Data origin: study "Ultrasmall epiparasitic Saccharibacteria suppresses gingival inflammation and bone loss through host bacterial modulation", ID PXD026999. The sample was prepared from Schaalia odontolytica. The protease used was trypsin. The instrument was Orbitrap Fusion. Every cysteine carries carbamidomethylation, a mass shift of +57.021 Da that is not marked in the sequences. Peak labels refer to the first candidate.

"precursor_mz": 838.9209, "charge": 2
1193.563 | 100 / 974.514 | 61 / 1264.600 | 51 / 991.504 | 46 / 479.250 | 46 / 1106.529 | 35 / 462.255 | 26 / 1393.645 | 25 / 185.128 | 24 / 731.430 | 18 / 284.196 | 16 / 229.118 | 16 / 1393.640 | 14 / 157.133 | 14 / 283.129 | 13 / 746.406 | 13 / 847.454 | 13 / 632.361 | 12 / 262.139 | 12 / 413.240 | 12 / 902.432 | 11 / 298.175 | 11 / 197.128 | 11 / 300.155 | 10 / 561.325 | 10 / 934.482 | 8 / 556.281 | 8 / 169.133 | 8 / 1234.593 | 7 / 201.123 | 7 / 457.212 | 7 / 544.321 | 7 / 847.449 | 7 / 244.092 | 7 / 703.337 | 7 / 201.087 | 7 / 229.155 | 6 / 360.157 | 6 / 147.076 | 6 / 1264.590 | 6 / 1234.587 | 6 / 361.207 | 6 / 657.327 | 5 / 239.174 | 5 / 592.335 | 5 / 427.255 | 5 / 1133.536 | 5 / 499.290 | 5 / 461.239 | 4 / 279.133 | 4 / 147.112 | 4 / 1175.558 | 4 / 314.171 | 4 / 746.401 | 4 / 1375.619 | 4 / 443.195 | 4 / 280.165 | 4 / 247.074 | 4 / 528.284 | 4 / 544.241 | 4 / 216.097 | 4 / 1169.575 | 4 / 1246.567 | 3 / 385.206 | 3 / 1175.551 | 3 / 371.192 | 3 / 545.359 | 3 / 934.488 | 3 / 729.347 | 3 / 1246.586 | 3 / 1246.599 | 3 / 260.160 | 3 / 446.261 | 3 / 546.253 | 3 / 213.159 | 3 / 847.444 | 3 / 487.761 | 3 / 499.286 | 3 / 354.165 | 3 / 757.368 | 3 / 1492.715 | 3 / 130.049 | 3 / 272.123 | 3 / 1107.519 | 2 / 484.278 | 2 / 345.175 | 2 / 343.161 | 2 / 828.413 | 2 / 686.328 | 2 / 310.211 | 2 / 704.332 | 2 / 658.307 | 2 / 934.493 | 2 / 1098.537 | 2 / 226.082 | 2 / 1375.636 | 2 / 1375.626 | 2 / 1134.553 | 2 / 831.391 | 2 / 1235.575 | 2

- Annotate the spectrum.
  147.11 -> y1 | 157.13 -> a2 | 185.13 -> b2 | 201.09 -> EA internal | 201.12 -> VT internal | 213.16 -> LV internal | 229.12 -> VE internal | 262.14 -> y2 | 284.20 -> b3 | 300.16 -> VEA internal | 361.21 -> y3 | 413.24 -> b4 | 462.26 -> y4 | 484.28 -> b5 | 561.33 -> y5 | 686.33 -> b7 | 746.41 -> y7 | 847.45 -> y8 | 934.48 -> y9 | 991.50 -> y10 | 1106.53 -> y11 | 1175.55 -> y12-H2O | 1193.56 -> y12 | 1246.59 -> y13-H2O | 1264.60 -> y13 | 1375.64 -> y14-H2O | 1393.65 -> y14 | 1492.72 -> y15

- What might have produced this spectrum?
  ALVEASDGSTGQVTVDK (99%)